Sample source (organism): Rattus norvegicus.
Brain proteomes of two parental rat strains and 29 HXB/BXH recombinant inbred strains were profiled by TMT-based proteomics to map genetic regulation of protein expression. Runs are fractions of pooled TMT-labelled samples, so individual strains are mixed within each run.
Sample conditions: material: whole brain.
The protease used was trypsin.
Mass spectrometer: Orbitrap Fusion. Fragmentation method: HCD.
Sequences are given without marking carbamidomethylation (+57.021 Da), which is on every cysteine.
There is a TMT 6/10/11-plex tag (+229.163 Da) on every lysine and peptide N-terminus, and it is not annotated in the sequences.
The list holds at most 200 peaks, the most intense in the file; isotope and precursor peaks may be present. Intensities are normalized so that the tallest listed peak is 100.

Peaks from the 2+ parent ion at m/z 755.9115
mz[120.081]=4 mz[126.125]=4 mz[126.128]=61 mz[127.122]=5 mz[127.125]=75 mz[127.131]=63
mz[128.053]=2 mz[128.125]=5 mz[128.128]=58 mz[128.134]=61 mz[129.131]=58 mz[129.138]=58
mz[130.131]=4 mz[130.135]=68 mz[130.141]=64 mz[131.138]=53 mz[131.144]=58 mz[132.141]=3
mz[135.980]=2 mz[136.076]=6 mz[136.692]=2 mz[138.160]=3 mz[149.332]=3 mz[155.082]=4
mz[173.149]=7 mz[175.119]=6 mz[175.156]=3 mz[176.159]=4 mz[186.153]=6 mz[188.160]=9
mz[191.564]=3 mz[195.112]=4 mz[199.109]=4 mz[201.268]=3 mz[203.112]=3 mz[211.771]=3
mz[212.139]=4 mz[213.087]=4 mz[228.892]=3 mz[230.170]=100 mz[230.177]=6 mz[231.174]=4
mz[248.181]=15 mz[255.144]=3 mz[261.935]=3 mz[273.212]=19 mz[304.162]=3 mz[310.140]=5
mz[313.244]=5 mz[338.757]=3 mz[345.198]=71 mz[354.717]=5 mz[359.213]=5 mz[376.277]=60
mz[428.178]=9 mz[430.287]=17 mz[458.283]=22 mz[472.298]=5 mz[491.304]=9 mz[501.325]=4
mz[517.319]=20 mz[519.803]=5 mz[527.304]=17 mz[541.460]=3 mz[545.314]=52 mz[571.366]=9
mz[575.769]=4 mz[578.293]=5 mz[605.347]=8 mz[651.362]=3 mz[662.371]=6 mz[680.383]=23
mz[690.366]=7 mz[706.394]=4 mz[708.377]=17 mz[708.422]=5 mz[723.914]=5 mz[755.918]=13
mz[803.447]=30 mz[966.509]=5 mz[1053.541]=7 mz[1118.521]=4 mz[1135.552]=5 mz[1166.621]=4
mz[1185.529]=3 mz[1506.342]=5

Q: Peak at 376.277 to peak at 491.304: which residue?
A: The match is aspartate (D): gap 115.027, residue mass 115.027.

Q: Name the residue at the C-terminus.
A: Lysine [K].

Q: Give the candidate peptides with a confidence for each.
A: DLSYPTNDK
Assignment confidence: 0.99

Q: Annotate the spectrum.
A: 126.125 reporter ion; 126.128 reporter ion; 127.122 reporter ion; 127.125 reporter ion; 127.131 reporter ion; 128.125 reporter ion; 128.128 reporter ion; 128.134 reporter ion; 129.131 reporter ion; 129.138 reporter ion; 130.131 reporter ion; 130.135 reporter ion; 130.141 reporter ion; 131.138 reporter ion; 131.144 reporter ion; 132.141 reporter ion 13C; 136.076 immonium Y; 199.109 int PT; 230.170 cleaved tag; 231.174 cleaved tag 13C; 345.198 b1; 376.277 y1; 428.178 int PTND; 430.287 a2; 458.283 b2; 491.304 y2; 517.319 a3; 527.304 b3-H2O; 545.314 b3; 605.347 y3; 680.383 a4; 690.366 b4-H2O; 706.394 y4; 708.377 b4; 803.447 y5; 966.509 y6; 1053.541 y7; 1118.521 b8-NH3; 1135.552 b8; 1166.621 y8

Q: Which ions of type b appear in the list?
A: b1, b2, b3, b4 and b8.

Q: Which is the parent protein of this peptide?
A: TBC1 domain family member 4 (Tbc1d4, D3ZGN0), residues 1293 to 1301.

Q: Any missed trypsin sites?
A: It has none.

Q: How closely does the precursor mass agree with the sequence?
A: Theoretical m/z 755.9113; mass error +0.3 ppm.